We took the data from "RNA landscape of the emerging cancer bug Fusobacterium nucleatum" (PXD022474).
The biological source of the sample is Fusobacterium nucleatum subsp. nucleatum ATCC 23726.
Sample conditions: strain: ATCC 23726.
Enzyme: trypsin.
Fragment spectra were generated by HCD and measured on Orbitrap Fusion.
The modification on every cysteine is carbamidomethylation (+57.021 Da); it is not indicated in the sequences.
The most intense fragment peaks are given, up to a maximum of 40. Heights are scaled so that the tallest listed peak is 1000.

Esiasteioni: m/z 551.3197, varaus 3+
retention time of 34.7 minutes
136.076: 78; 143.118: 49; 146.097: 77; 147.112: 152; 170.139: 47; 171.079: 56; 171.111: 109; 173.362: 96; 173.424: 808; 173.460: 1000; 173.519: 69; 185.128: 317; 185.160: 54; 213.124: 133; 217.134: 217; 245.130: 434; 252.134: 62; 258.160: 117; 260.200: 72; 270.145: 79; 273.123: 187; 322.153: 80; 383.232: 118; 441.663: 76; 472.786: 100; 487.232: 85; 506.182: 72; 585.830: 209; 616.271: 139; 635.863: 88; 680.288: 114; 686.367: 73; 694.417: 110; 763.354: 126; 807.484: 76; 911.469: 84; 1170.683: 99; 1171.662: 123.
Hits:
1. [Delta:H(2)C(2)]-VSGIVPEHLSSFLLK: high
Modified residues: an acetaldehyde adduct on the N-terminus
Matched intensity: 24%
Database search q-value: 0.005
Organism: Fusobacterium nucleatum
Precursor neutral mass: 1650.937 Da
Stretches of unproven order: V1-S2, P6-E7, S10-L13
Fragment matches:
147.112 → y1
260.200 → y2
694.417 → y6
807.484 → y7
472.786 → y8(2+)
585.830 → y10(2+)
213.124 → b2
270.145 → b3
383.232 → b4
252.134 → b3-H2O
185.128 → a2